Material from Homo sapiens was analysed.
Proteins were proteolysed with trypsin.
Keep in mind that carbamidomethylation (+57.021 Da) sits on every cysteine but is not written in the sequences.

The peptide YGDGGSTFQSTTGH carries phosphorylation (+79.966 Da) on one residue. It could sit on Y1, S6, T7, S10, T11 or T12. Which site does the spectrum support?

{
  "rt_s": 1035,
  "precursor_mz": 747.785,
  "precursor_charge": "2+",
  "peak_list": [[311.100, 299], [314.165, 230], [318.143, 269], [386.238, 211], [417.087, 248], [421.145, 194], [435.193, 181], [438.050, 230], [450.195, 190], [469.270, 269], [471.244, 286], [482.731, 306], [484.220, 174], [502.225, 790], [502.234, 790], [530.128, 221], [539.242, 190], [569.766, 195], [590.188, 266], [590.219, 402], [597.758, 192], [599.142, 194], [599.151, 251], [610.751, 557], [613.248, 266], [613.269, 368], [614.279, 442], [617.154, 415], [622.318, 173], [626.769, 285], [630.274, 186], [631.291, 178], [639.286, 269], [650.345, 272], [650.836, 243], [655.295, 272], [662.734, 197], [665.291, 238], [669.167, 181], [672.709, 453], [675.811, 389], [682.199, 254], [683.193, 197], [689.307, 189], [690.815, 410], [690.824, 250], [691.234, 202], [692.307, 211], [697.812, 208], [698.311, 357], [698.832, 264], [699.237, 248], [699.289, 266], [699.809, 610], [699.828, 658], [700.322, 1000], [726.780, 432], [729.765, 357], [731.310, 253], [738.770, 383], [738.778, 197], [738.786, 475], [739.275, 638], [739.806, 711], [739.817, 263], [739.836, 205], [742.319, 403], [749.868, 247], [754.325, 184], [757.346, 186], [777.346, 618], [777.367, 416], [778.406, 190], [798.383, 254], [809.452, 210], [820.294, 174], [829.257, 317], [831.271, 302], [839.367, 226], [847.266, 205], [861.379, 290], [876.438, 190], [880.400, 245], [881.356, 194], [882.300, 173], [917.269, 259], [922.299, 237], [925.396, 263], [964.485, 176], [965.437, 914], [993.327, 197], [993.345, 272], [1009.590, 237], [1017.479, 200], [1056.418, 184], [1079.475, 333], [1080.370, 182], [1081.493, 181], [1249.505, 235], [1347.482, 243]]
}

Modification at Y1 explains b5 at 530.128, y9 at 965.437 and y11 at 1079.475; modification at S6 does not. The ions b6 at 617.154, y9 at 965.437 and y11 at 1079.475 fit Y1 and not T7. Placement on Y1 fits y5 at 502.225, y7 at 777.346 and y9 at 965.437; placement on S10 does not. The site turns out to be Y1: Y[Phospho]GDGGSTFQSTTGH.

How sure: 0.99
Ions assigned:
y5-H2O 484.220
y5 502.225
b5 530.128
y12(2+) 597.758
b6-H2O 599.151
y6-NH3 613.248
b6 617.154
y6 630.274
precursor-H2O(2+) 738.778
precursor-NH3(2+) 739.275
y7 777.346
b8-H2O 847.266
y8-NH3 861.379
y9 965.437
b9 993.327
y11 1079.475
b10 1080.370